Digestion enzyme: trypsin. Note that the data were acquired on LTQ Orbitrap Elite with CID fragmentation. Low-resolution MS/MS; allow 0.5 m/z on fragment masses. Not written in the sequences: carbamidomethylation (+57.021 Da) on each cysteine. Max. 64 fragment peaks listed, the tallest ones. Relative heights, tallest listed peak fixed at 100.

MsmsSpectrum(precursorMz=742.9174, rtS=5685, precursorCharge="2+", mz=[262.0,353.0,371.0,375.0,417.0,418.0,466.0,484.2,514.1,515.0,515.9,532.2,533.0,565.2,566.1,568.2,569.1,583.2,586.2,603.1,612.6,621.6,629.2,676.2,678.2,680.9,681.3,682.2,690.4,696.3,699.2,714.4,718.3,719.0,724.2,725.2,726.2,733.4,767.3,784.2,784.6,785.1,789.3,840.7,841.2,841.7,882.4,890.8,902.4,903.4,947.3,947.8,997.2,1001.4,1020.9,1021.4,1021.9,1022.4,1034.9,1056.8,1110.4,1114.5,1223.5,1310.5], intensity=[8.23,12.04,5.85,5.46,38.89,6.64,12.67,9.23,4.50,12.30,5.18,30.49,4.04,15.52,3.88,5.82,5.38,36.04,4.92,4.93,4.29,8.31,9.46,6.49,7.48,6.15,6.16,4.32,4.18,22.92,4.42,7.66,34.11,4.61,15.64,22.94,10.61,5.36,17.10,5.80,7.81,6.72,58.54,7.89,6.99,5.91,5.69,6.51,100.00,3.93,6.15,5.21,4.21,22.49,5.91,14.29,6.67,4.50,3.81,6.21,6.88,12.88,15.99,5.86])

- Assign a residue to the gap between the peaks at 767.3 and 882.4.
  The observed gap, 115.1, agrees with the residue mass of aspartate (D), 115.0.

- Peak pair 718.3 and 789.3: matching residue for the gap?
  Taking the difference yields 71.0, in agreement with alanine (A), residue mass 71.0.

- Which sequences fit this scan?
  #1 ELQLVLADDLISR (high)

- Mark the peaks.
  262.0: y2
353.0: b3-18
371.0: b3
375.0: y3
466.0: b4-18
484.2: b4
565.2: b5-18
583.2: b5
586.2: y5-17
603.1: y5
621.6: y11^2+
696.3: b6
718.3: y6
767.3: b7
789.3: y7
882.4: b8
902.4: y8
903.4: y8 isotope
1001.4: y9
1110.4: b10
1114.5: y10
1223.5: b11
1310.5: b12

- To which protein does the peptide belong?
  CASTOR/POLLUX/SYM8 ion channel conserved domain-containing protein (A4U53_35465, A0A179B8Y1, Rhizobium leguminosarum), residues 263 to 275; number of other genes with the same peptide: 3.